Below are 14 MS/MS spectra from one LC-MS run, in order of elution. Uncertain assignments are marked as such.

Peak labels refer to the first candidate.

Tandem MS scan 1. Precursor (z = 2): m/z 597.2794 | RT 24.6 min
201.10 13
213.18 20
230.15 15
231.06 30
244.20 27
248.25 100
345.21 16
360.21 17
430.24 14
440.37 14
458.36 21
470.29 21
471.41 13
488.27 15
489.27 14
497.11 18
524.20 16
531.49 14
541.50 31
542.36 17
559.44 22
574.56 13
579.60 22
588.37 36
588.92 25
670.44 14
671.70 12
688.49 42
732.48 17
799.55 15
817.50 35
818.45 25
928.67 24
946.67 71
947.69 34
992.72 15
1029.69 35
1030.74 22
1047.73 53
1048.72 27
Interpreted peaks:
248.25	y2
360.21	b3
488.27	b4
688.49	b6
817.50	b7
946.67	b8
1047.73	b9
559.44	y5-H2O
470.29	b4-H2O
670.44	b6-H2O
799.55	b7-H2O
928.67	b8-H2O
1029.69	b9-H2O
231.06	a2
588.37	parent-H2O(2+)
947.69	b8 iso1
1030.74	b9-H2O iso1
1048.72	b9 iso1
Shortlist:
- EETKEAEETK [0.55]
- other [0.45]

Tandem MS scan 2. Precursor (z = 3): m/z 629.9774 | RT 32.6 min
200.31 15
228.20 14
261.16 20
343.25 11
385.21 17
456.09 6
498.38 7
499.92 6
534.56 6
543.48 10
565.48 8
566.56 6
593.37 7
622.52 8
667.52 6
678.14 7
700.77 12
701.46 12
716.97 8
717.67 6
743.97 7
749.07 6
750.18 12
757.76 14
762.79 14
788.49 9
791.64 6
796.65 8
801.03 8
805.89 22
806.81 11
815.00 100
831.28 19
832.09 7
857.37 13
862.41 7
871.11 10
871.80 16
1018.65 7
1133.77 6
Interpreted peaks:
261.16	y2
716.97	y14(2+)
831.28	y16(2+)
228.20	b2
343.25	b3
593.37	b5
1018.65	b10
750.18	b15(2+)
543.48	b16(3+)
871.11	b17(2+)
857.37	b8-NH3
200.31	a2
805.89	b16-NH3(2+) or b16-H2O(2+)
Shortlist:
- NIDLHGHSSGPKPSAELE [0.99]
Share of listed intensity explained: 34%; Bonds covered: 8 of 17; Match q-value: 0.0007

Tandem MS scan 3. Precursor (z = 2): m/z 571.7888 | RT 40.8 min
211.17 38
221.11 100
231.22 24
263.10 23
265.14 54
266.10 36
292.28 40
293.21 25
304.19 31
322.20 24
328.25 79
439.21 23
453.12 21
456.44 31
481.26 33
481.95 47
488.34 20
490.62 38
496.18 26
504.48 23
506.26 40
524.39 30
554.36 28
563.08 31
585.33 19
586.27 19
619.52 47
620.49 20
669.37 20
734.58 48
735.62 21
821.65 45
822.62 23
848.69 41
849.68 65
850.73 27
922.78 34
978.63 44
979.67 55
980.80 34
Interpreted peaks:
231.22	y2
328.25	y3
456.44	y4
619.52	y5
734.58	y6
821.65	y7
922.78	y8
979.67	y9
490.62	y9(2+)
221.11	b2
322.20	b3
524.39	b5
453.12	y8-H2O(2+)
304.19	b3-H2O
669.37	b6-H2O
563.08	parent-H2O(2+)
620.49	y5 iso1
735.62	y6 iso1
822.62	y7 iso1
980.80	y9 iso1
Shortlist:
- YGTSDYKPIV [0.99]
Share of listed intensity explained: 53%; Bonds covered: 8 of 9; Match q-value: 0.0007

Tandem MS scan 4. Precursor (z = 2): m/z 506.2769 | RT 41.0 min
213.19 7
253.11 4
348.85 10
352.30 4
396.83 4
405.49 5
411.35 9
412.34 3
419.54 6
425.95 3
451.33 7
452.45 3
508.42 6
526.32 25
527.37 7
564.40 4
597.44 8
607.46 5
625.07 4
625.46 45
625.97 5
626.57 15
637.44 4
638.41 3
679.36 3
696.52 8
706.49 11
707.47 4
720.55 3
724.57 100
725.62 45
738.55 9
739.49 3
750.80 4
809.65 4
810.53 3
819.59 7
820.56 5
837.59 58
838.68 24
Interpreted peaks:
738.55	y7
837.59	y8
411.35	b4
526.32	b5
625.46	b6
724.57	b7
720.55	y7-H2O
508.42	b5-H2O
607.46	b6-H2O
706.49	b7-H2O
597.44	a6
696.52	a7
412.34	b4 iso1
527.37	b5 iso1
707.47	b7-H2O iso1
725.62	b7 iso1
739.49	y7 iso1
838.68	y8 iso1
Shortlist:
- SSVHDVVLVG [0.95]
Share of listed intensity explained: 76%; Bonds covered: 6 of 9; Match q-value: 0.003

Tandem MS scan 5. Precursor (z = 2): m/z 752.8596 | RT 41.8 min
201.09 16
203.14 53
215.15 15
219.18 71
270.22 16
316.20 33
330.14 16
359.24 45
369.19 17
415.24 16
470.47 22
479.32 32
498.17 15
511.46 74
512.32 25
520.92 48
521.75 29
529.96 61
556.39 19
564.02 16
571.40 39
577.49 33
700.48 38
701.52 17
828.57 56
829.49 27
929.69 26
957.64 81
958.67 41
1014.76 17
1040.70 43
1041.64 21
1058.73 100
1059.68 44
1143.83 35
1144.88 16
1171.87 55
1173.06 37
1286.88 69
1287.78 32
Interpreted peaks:
219.18	y2
203.14	b2
359.24	b3
571.40	b5
700.48	b6
828.57	b7
957.64	b8
1058.73	b9
529.96	b9(2+)
1171.87	b10
1286.88	b11
1040.70	b9-H2O
701.52	b6 iso1
829.49	b7 iso1
958.67	b8 iso1
1059.68	b9 iso1
1173.06	b10 iso1
1287.78	b11 iso1
Shortlist:
- TTRPDEQETLDSL [0.99]
Share of listed intensity explained: 62%; Bonds covered: 9 of 12; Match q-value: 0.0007

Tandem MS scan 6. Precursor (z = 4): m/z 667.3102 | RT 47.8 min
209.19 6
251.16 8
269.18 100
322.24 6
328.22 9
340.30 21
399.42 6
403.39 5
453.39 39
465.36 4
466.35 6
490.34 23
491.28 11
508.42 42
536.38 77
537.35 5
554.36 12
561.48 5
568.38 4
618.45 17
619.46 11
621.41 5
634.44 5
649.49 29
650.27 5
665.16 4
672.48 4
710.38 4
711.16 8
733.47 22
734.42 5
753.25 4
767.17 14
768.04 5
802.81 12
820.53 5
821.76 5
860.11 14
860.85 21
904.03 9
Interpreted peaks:
403.39	y3
490.34	y4
561.48	y5
618.45	y6
733.47	y7
466.35	b5
634.44	b7
820.53	b8
710.38	b13(2+)
767.17	b14(2+)
802.81	b15(2+)
860.11	b16(2+)
734.42	y7 iso1
Shortlist:
- GIAHSPAWFEAHDLADSQDGASIDR [0.99]
Share of listed intensity explained: 23%; Bonds covered: 12 of 24; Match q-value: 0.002

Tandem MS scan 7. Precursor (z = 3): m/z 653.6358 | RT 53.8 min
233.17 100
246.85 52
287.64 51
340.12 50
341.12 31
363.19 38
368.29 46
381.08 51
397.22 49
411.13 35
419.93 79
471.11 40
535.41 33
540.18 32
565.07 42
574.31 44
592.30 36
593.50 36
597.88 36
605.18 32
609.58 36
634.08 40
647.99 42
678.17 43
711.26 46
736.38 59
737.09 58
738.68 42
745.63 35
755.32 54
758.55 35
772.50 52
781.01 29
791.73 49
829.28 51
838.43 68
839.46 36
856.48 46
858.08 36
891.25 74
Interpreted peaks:
233.17	y2
363.19	b4
755.32	b7
856.48	b8
535.41	b10(2+)
592.30	b6 or b11(2+)
Shortlist:
- M(ox)GGTTQYTVNNQMVNATL [0.55]
- other [0.45]

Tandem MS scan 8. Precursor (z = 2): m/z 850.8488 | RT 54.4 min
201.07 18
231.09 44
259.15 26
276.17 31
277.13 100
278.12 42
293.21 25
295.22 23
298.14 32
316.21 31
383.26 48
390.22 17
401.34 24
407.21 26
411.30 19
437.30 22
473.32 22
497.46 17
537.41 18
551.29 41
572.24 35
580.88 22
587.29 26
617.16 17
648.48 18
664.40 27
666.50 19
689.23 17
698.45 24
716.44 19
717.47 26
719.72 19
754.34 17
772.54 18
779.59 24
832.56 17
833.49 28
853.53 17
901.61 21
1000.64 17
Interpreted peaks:
295.22	y2
201.07	b2
316.21	b3
1000.64	b10
298.14	b3-H2O
587.29	y4 or b6
Shortlist:
- EADVDGDGQINYEEF [0.80]
- other [0.20]

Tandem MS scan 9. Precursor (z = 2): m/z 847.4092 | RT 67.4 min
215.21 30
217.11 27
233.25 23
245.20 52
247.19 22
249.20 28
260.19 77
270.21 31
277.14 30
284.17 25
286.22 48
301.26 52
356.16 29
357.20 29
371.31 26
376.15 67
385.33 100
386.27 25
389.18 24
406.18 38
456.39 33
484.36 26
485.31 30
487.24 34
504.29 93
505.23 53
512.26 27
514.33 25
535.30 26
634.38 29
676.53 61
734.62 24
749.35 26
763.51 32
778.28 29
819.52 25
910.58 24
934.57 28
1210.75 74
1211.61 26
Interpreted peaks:
301.26	y3
676.53	y6
934.57	y8
1210.75	y10
270.21	b3
385.33	b4
484.36	b5
284.17	y3-NH3
357.20	a4
456.39	a5
386.27	b4 iso1
1211.61	y10 iso1
Shortlist:
- VGLDVFEEEPFMKPG [0.90]
Share of listed intensity explained: 34%; Bonds covered: 6 of 14; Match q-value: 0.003

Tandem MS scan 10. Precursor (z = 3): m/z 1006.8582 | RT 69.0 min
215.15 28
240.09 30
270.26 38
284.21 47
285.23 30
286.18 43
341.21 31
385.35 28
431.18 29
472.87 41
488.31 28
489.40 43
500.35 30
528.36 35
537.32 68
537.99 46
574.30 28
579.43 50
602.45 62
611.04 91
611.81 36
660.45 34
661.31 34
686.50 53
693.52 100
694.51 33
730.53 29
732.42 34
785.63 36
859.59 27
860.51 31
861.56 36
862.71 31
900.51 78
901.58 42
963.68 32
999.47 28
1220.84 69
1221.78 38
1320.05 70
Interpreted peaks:
860.51	y8
270.26	b2
579.43	b5
693.52	b6
861.56	b8
431.18	b8(2+)
611.04	b11(2+)
660.45	b12(2+)
859.59	b16(2+)
215.15	y2-NH3
385.35	y4-NH3
500.35	y5-NH3
694.51	b6 iso1
Shortlist:
- RIPIVNPATEEVIGDIPAATTEDVDVAVN [0.90]
Share of listed intensity explained: 33%; Bonds covered: 8 of 28; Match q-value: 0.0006

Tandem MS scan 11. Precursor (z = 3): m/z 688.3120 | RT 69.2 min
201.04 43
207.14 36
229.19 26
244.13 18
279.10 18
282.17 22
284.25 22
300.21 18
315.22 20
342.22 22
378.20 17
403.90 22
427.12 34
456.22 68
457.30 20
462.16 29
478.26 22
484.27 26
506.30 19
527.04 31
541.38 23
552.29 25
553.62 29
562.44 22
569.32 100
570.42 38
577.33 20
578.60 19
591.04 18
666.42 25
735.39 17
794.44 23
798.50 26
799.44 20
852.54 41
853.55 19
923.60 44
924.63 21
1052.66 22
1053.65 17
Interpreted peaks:
207.14	y2
456.22	b4
569.32	b5
666.42	b6
852.54	b7
923.60	b8
1052.66	b9
527.04	b9(2+)
562.44	b10(2+)
591.04	b11(2+)
794.44	y7-H2O
552.29	b5-NH3
553.62	b10-H2O(2+)
541.38	a5
457.30	b4 iso1
570.42	b5 iso1
853.55	b7 iso1
924.63	b8 iso1
1053.65	b9 iso1
Shortlist:
- NPEDIPWAEAGADYVVEST [0.90]
Share of listed intensity explained: 56%; Bonds covered: 9 of 18; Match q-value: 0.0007

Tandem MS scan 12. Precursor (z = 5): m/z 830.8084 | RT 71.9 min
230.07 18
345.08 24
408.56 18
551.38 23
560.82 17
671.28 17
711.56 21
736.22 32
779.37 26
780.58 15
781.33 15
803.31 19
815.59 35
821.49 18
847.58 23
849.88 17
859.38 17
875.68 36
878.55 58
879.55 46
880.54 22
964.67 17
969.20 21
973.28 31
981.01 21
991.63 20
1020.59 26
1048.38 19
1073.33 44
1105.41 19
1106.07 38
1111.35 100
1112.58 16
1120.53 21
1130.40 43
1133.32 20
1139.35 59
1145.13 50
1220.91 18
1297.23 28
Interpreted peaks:
779.37	y7
878.55	b16(2+)
1073.33	b19(2+)
1130.40	b20(2+)
Shortlist:
- ILSDDDKIVLLQGMVDFQNDKGTISYDDMTGFIDTVK [0.30]
- AALNAVDDGHAGLQGLGGDATLLFYGTEEATEGRTAYMHR via the M+1 peak [0.10]
- other [0.60]
The fragments do not clearly separate these candidates.

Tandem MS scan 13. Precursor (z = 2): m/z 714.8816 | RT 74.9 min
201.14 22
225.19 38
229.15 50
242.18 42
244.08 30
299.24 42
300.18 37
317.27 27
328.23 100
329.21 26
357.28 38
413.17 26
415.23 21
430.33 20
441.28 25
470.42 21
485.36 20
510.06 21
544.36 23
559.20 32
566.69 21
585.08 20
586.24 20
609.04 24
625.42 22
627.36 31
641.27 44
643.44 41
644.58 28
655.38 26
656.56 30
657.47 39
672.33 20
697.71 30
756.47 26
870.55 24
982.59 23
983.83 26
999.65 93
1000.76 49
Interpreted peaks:
317.27	y3
430.33	y4
559.20	y5
229.15	b2
328.23	b3
441.28	b4
643.44	b6
756.47	b7
870.55	b8
999.65	b9
299.24	y3-H2O
655.38	y6-H2O
625.42	b6-H2O
982.59	b9-NH3
201.14	a2
1000.76	b9 iso1
Shortlist:
- LDVLSDLNEIQLG [0.99]
Share of listed intensity explained: 48%; Bonds covered: 8 of 12; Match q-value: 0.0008

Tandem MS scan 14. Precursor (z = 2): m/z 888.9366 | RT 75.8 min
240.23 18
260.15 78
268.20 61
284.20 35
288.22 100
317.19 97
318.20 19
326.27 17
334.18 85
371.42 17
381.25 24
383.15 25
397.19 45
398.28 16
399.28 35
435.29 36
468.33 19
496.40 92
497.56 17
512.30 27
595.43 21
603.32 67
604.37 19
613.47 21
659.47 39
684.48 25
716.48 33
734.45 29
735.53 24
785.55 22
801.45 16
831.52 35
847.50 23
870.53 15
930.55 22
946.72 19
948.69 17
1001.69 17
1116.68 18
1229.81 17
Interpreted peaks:
334.18	y2
435.29	y3
946.72	y8
326.27	b3
397.19	b4
496.40	b5
659.47	b6
716.48	b7
831.52	b8
1116.68	b11
1229.81	b12
468.33	a5
398.28	b4 iso1
497.56	b5 iso1
Shortlist:
- LDPAVYGDPTSLITWE [0.99]
Share of listed intensity explained: 36%; Bonds covered: 10 of 15; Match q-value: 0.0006

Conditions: The sample was taken from Arabidopsis thaliana. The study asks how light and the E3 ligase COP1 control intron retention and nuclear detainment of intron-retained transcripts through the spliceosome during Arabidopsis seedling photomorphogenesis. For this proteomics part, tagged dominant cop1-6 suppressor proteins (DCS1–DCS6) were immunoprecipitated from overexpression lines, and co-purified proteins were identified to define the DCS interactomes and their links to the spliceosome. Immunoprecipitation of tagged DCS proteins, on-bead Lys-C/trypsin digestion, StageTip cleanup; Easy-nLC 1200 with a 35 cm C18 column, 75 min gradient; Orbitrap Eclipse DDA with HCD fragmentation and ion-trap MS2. Recorded for this sample: genotype: DCS4 overexpression (Flag tag); treatment: immunoprecipitation bait DCS4 (Flag tag). Peptides were produced with trypsin as the protease. MS/MS fragmentation: HCD. Low-resolution MS/MS; allow 0.5 m/z on fragment masses.